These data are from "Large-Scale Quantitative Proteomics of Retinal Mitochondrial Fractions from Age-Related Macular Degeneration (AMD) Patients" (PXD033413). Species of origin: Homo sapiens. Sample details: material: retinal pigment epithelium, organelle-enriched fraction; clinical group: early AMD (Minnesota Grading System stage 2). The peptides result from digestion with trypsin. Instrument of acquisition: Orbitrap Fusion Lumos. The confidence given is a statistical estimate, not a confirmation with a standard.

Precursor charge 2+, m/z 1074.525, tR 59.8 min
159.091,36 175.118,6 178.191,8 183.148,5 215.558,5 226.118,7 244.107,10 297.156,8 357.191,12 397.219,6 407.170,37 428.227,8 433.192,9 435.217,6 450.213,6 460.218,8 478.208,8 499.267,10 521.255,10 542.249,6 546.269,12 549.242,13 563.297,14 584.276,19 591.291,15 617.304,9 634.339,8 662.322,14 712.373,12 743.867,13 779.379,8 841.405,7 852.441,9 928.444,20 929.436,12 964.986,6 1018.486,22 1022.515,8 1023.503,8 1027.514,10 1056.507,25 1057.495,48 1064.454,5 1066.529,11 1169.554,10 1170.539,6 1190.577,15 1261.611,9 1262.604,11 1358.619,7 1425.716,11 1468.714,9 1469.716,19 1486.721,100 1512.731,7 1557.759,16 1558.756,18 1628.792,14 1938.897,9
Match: YGWLAAPQAYVSEKHEGNK 0.99
Formula: C98H142N26O29; Monoisotopic mass: 2147.0436 Da; Bonds covered: 11 of 18; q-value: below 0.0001; From protein: 1,4-alpha-glucan-branching enzyme (GBE1, Q04446); Location: 594-612; Taxon: Homo sapiens
Assignments: 584.276 = y5 | 712.373 = y6 | 841.405 = y7 | 928.444 = y8 | 1027.514 = y9 | 1190.577 = y10 | 1261.611 = y11 | 1486.721 = y13 | 743.867 = y13++ | 1557.759 = y14 | 779.379 = y14++ | 1628.792 = y15 | 407.170 = b3 | 591.291 = b5 | 662.322 = b6 | 1468.714 = y13-H2O | 563.297 = a5 | 226.118 = internal PQ | 244.107 = internal GW | 297.156 = internal APQ | 357.191 = internal GWL | 428.227 = internal GWLA | 460.218 = internal PQAY | 159.091 = Imm-W | 1262.604 = y11 isotope | 1558.756 = y14 isotope